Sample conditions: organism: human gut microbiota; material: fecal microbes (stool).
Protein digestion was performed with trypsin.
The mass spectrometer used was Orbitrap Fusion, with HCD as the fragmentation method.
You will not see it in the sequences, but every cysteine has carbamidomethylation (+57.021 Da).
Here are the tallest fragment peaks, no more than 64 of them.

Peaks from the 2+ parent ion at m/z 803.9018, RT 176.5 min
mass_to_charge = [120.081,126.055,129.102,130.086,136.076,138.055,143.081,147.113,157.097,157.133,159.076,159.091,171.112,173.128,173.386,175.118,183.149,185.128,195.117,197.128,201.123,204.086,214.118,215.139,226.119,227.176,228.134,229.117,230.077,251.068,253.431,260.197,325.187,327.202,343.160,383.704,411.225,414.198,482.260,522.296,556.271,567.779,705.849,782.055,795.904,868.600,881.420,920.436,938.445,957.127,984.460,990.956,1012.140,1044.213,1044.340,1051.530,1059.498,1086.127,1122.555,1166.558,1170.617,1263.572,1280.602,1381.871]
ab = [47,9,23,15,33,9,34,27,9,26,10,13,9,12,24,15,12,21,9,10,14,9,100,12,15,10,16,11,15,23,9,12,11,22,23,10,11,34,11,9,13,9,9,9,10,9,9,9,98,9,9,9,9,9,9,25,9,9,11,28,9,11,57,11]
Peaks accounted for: y1 +K = 147.113; y2 +I = 260.197; y4 +DF = 522.296; y7 +TEE = 881.420; y8 +G = 938.445; y9 +I = 1051.530; y10 +D = 1166.558; y11 +N = 1280.602; b1 +[+43.0058]-V = 143.081; b2 +A = 214.118; b3 +I = 327.202; b5 +ND = 556.271; y1-H2O = 129.102; y1-NH3 = 130.086; y8-H2O = 920.436; y11-NH3 = 1263.572; internal AI-CO = 157.133; internal GT = 159.076; internal IG = 171.112; internal AI = 185.128; internal DI-CO = 201.123; internal IN = 228.134; internal DI = 229.117; internal ND = 230.077; internal IND = 343.160; internal AIND = 414.198; imm F = 120.081
Proposed sequence: [+43.0058]-VAINDIGTEEDFIK
ID confidence: fairly high, 90%
Elemental formula: C70H111N17O26; Calculated mass: 1605.7886 Da; Error: +0.3 ppm; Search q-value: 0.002